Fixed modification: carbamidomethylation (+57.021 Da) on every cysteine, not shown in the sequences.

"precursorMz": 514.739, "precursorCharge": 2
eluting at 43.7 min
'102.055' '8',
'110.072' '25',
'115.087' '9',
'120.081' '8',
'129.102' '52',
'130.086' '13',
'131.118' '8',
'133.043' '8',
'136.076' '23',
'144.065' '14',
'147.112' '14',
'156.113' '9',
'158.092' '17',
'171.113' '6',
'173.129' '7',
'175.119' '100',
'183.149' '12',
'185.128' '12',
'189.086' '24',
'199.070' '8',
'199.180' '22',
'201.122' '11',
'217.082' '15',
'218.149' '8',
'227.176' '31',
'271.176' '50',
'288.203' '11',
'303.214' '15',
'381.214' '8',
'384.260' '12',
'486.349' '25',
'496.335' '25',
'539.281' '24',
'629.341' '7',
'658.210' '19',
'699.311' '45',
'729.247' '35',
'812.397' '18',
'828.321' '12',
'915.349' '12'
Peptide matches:
#1 DTLCGTYAK	99%
Modifications: only the fixed ones | Chemical formula: C43H69N11O16S | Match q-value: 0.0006 | Source protein: LHFPL tetraspan subfamily member 2 protein (Lhfpl2, Q8BGA2) | Protein positions: 74-82 | Taxon: Mus musculus
Peak assignments: 129.102 (y1-18) | 130.086 (y1-17) | 133.043 (immonium C(cam)) | 136.076 (immonium Y) | 147.112 (y1) | 189.086 (a2) | 199.070 (b2-18) | 201.122 (y2-17) | 217.082 (b2) | 218.149 (y2) | 381.214 (y3) | 539.281 (y5) | 699.311 (y6) | 812.397 (y7)

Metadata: The sample originates from Mus musculus. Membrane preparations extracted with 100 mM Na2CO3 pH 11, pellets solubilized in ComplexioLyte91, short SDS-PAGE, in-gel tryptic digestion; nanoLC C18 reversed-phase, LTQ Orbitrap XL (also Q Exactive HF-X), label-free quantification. Conditions of this sample: genotype: wild type; material: intestine; extract: integral membrane fraction (carbonate-extracted); time: adult. Proteolytic enzyme: trypsin.